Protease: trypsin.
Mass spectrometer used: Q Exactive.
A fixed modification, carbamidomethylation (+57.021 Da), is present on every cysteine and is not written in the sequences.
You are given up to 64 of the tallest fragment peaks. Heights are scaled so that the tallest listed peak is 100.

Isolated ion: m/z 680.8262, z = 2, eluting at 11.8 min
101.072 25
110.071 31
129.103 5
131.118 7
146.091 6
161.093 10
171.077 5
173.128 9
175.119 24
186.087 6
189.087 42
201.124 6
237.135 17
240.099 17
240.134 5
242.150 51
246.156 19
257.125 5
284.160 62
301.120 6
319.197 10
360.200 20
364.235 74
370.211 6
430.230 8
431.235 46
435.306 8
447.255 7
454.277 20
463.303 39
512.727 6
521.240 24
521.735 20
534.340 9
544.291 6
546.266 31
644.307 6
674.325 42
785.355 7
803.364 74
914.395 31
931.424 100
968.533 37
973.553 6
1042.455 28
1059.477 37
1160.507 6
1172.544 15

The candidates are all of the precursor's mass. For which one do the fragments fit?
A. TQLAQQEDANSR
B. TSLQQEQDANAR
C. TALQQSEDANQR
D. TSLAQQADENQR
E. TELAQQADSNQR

TSLQQEQDANAR, candidate B.

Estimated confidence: 0.99
Fragment assignments:
| m/z | ion |
|---|---|
| 101.072 | immonium Q |
| 161.093 | a2 |
| 171.077 | b2-H2O |
| 173.128 | internal SL-CO |
| 175.119 | y1 |
| 186.087 | internal AN |
| 189.087 | b2 |
| 201.124 | internal SL |
| 242.150 | internal LQ |
| 246.156 | y2 |
| 257.125 | internal QQ |
| 284.160 | b3-H2O |
| 360.200 | y3 |
| 370.211 | internal LQQ |
| 430.230 | b4 |
| 431.235 | y4 |
| 521.240 | y9-H2O++ |
| 521.735 | y9-NH3++ |
| 546.266 | y5 |
| 674.325 | y6 |
| 785.355 | y7-H2O |
| 803.364 | y7 |
| 914.395 | y8-NH3 |
| 931.424 | y8 |
| 1042.455 | y9-NH3 |
| 1059.477 | y9 |